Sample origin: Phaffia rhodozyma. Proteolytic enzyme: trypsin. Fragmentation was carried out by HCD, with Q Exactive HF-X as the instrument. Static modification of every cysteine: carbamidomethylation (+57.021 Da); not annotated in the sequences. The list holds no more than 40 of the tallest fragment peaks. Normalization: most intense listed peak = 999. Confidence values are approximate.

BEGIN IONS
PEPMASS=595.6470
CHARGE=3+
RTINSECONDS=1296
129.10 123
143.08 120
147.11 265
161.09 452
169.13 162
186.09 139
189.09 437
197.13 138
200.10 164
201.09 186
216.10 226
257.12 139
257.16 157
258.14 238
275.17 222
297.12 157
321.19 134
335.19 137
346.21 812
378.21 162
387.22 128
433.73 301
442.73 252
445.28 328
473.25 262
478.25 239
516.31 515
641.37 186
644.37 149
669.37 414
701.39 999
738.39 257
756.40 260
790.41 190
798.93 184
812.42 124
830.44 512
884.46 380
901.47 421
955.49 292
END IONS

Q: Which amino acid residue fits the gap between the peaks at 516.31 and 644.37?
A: The interval measures 128.06 and matches glutamine (Q), residue mass 128.06.

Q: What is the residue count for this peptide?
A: 17 residues long.

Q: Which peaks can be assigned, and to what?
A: 129.10 -> y1-H2O, 147.11 -> y1, 161.09 -> a2, 169.13 -> int(PV-CO), 186.09 -> int(GQ), 189.09 -> b2, 197.13 -> int(PV), 200.10 -> int(QA), 201.09 -> int(AE), 216.10 -> int(SQ), 257.12 -> int(GQA), 257.16 -> y2-H2O, 258.14 -> y2-NH3, 275.17 -> y2, 335.19 -> b6++, 346.21 -> y3, 433.73 -> b8-H2O++, 442.73 -> b8++, 445.28 -> y4, 473.25 -> b4, 478.25 -> b9++, 516.31 -> y5, 641.37 -> a6, 644.37 -> y6, 669.37 -> b6, 701.39 -> y7, 738.39 -> b7-H2O, 756.40 -> b7, 790.41 -> y15-NH3++, 798.93 -> y15++, 812.42 -> y8-H2O, 830.44 -> y8, 884.46 -> b8, 901.47 -> y9, 955.49 -> b9

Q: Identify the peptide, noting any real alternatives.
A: TSQRPVSQAEGQAVAQK
Match probability: 99%
Runners-up: none